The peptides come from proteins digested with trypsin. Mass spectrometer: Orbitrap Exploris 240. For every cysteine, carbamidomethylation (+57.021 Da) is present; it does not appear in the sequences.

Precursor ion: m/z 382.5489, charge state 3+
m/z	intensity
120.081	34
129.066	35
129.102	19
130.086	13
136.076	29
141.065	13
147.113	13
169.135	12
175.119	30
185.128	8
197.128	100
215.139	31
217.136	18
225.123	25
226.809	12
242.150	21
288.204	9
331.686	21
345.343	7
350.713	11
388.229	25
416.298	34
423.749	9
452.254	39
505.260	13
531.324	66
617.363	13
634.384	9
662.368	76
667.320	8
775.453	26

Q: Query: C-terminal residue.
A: The residue is arginine (R).

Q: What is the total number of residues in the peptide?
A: Residues: 10.

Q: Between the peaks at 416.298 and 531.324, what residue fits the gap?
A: Delta = 115.026; match: aspartate (D) (residue mass 115.027).

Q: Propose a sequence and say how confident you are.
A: ELGALMDKIR (99%)

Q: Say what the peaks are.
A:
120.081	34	unknown
129.066	35	int. GA
129.102	19	unknown
130.086	13	unknown
136.076	29	unknown
141.065	13	unknown
147.113	13	unknown
169.135	12	unknown
175.119	30	y1
185.128	8	int. AL
197.128	100	unknown
215.139	31	a2
217.136	18	unknown
225.123	25	b2-H2O
226.809	12	unknown
242.150	21	int. LGA
288.204	9	y2
331.686	21	y5^2+
345.343	7	unknown
350.713	11	unknown
388.229	25	y6^2+
416.298	34	y3
423.749	9	y7^2+
452.254	39	y8^2+
505.260	13	unknown
531.324	66	y4
617.363	13	unknown
634.384	9	unknown
662.368	76	y5
667.320	8	unknown
775.453	26	y6

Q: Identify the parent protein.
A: Gnk2-homologous domain-containing protein (OLEA9_A061082, A0A8S0PDB5), residues 152 to 161 (shared; other genes: 1).

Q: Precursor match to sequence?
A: Taking 382.5498 as the calculated m/z, the error equals -2.2 ppm.